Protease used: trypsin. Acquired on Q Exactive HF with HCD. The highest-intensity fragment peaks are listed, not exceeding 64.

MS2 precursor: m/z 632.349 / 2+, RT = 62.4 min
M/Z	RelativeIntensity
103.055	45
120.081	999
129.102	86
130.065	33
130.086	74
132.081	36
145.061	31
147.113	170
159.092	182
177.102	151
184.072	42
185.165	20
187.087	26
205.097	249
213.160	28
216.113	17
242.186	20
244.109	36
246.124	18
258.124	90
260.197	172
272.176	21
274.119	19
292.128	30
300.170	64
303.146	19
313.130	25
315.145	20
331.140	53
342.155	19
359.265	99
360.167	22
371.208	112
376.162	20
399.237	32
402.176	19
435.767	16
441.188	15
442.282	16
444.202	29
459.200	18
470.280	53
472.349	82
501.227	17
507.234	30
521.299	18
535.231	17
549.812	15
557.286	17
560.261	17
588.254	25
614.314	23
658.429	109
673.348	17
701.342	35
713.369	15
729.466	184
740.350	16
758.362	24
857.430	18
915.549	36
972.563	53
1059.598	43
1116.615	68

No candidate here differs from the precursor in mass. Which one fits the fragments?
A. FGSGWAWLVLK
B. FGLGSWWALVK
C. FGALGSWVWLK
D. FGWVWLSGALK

Choice A (FGSGWAWLVLK).

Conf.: very strong, 99%
Peak assignments:
  147.113 y1
  260.197 y2
  359.265 y3
  472.349 y4
  658.429 y5
  729.466 y6
  915.549 y7
  972.563 y8
  1059.598 y9
  1116.615 y10
  205.097 b2
  292.128 b3
  535.231 b5
  129.102 y1-H2O
  130.086 y1-NH3
  242.186 y2-H2O
  521.299 y9-H2O++
  549.812 y10-H2O++
  187.087 b2-H2O
  274.119 b3-H2O
  331.140 b4-H2O
  588.254 b6-H2O
  177.102 a2
  507.234 a5
  145.061 internal GS
  185.165 internal LV-CO
  213.160 internal LV
  216.113 internal GW-CO
  244.109 internal GW
  258.124 internal WA
  272.176 internal WL-CO
  300.170 internal WL
  315.145 internal GWA
  371.208 internal AWL
  399.237 internal WLV
  402.176 internal SGWA
  444.202 internal WAW
  501.227 internal GWAW
  557.286 internal WAWL
  120.081 imm(F)
  159.092 imm(W)